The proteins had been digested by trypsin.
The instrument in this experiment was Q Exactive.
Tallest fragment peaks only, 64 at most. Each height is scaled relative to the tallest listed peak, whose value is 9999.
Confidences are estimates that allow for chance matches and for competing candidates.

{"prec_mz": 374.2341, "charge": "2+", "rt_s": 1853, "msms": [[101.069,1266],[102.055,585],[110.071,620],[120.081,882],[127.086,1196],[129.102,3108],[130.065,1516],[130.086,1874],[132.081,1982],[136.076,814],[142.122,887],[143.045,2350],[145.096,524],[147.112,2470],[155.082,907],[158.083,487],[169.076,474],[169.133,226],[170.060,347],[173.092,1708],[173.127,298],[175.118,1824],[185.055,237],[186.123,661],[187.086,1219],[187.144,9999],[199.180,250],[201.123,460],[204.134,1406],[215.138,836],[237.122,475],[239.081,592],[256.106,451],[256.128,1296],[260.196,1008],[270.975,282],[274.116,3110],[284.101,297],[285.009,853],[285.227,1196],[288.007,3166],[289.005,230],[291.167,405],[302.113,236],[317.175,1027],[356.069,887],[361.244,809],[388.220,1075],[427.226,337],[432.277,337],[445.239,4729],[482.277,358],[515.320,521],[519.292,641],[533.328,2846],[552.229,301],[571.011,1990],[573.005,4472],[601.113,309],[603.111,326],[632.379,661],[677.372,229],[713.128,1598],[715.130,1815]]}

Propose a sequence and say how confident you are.
1. TITATLK, 0.99

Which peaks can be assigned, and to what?
147.112 is y1 | 260.196 is y2 | 361.244 is y3 | 432.277 is y4 | 533.328 is y5 | 215.138 is b2 | 129.102 is y1-H2O | 130.086 is y1-NH3 | 515.320 is y5-H2O | 187.144 is a2

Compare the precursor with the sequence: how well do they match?
Since the calculated m/z is 374.2342, the error works out to -0.2 ppm.